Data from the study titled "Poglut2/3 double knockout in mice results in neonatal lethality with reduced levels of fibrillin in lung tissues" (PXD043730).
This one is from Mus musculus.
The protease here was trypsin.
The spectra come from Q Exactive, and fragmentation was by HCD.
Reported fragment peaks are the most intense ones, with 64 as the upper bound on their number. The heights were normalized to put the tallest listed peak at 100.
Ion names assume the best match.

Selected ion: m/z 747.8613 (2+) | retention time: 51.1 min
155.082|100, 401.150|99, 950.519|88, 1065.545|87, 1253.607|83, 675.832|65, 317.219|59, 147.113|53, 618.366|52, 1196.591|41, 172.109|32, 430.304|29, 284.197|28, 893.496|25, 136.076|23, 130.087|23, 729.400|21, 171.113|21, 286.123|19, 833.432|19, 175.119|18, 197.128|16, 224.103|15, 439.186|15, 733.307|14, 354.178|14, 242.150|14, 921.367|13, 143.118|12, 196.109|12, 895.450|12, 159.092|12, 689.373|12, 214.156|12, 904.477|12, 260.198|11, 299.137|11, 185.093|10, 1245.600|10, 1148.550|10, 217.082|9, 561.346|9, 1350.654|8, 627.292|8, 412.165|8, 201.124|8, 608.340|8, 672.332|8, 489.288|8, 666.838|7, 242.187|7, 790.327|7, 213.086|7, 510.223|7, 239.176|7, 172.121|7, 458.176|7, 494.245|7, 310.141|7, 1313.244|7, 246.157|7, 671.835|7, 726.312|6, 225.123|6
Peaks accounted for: 147.113 y(1); 260.198 y(2); 317.219 y(3); 430.304 y(4); 561.346 y(5); 618.366 y(6); 893.496 y(8); 950.519 y(9); 1065.545 y(10); 1196.591 y(11); 1253.607 y(12); 1350.654 y(13); 675.832 y(13)^2+; 299.137 b(4); 130.087 y(1)-NH3; 242.187 y(2)-H2O; 729.400 y(7)-NH3; 224.103 b(3)-H2O; 412.165 b(5)-H2O; 143.118 int(LG-CO); 155.082 int(PG); 171.113 int(LG); 185.093 int(SP); 284.197 int(LGL); 286.123 int(PGM); 401.150 int(PGMD); 458.176 int(PGMDG)
ID: GSPGMDGFQGMLGLK - secure, 99%
Elemental formula: C64H103N17O20S2
Monoisotopic mass: 1493.7007 Da
Mass error: +4.9 ppm
Explained intensity: 71%
Backbone bonds with an ion: 12 of 14
Source protein: Collagen alpha-2(IV) chain (Col4a2, P08122)
Measured neutral mass: 1493.708 Da
Stretches of unproven order: G1-S2, F8-Q9